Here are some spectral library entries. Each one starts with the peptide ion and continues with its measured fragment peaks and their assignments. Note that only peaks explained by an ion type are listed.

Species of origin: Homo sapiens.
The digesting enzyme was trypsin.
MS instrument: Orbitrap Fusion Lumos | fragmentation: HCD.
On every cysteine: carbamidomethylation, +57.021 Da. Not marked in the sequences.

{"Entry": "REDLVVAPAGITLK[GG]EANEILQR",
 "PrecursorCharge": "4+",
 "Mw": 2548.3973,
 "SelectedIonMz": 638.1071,
 "ions": {"169.096": [74, "int(AP)"], "175.118": [132, "y1"], "226.117": [115, "int(PAG)"], "339.204": [135, "int(VAPA)"], "356.705": [90, "b6++"], "392.223": [70, "b7++"], "401.179": [122, "b3"], "416.263": [257, "y3"], "440.251": [76, "int(PAGIT)"], "514.263": [480, "b4"], "529.348": [202, "y4"], "585.335": [100, "a5"], "589.663": [157, "y15+++"], "607.831": [101, "y9++"], "613.332": [999, "b5"], "658.388": [106, "y5"], "712.400": [888, "b6"], "714.893": [126, "y11++"], "755.441": [169, "a7"], "772.429": [301, "y6"], "783.439": [810, "b7"], "826.958": [110, "y14-NH3++"], "835.458": [110, "y14++"], "843.473": [267, "y7"], "875.486": [93, "y15-NH3++"], "883.992": [748, "y15++"], "972.509": [482, "y8"], "1214.643": [319, "y9"], "1327.728": [192, "y10"], "1428.784": [230, "y11"]}}
Confidence: 99%

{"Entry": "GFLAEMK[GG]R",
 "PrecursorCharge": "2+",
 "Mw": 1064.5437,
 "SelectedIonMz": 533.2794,
 "ions": {"120.080": [129, "imm(F)"], "157.133": [57, "int(LA-CO)"], "175.118": [80, "y1"], "177.102": [378, "a2"], "185.128": [58, "int(LA)"], "205.096": [282, "b2"], "318.182": [144, "b3"], "374.693": [37, "y5++"], "417.258": [82, "y2"], "431.233": [44, "y6++"], "548.297": [232, "y3"], "677.339": [536, "y4"], "731.352": [29, "y5-NH3"], "748.376": [999, "y5"], "861.460": [363, "y6"]}}
Confidence: 99%